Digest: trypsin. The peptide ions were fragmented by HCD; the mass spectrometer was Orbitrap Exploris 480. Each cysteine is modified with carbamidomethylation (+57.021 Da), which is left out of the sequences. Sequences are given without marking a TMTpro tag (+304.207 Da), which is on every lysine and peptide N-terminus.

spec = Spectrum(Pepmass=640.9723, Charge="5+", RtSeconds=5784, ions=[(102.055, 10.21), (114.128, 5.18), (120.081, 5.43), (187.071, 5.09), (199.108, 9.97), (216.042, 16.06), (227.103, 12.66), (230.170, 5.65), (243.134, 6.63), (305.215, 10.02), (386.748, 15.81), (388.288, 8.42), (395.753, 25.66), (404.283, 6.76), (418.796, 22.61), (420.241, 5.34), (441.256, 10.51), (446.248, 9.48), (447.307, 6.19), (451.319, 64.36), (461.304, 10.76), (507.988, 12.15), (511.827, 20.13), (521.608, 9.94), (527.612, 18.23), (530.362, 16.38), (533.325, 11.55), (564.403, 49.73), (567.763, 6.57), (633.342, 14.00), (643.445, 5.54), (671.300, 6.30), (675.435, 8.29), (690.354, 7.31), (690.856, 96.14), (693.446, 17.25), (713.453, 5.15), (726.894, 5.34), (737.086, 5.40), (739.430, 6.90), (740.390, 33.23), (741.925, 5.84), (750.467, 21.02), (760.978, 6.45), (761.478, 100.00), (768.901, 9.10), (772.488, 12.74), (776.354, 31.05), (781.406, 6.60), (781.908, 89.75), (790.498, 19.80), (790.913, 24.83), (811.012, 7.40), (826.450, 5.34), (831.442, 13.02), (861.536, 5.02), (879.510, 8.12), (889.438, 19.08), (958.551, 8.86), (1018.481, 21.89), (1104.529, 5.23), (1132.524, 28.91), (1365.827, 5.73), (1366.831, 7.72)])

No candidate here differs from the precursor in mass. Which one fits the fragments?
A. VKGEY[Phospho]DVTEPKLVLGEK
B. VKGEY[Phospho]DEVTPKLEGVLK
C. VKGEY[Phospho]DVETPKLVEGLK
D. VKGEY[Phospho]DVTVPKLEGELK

Chosen: D (VKGEY[Phospho]DVTVPKLEGELK). Per candidate, the matched b and y ions number 12 for A, 8 for B, 11 for C and 18 for D.

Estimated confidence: 99%
Peak labels: E immonium 102.055, internal GE 187.071, Y(ph) immonium 216.042, internal LE 243.134, tag ion 305.215, b1 404.283, b2^2 418.796, b3^2 447.307, y1 451.319, y8^3 507.988, b4^2 511.827, internal PK 530.362, y2 564.403, b5^2 633.342, internal PKL 643.445, y3-H2O 675.435, b6^2 690.856, y3 693.446, b11^3 737.086, b7^2 740.390, y4 750.467, y8^2 761.478, internal PKLE 772.488, b8-H2O^2 781.908, b8^2 790.913, y9^2 811.012, b9-H2O^2 831.442, y10^2 861.536, y5 879.510, internal PKLEGE 958.551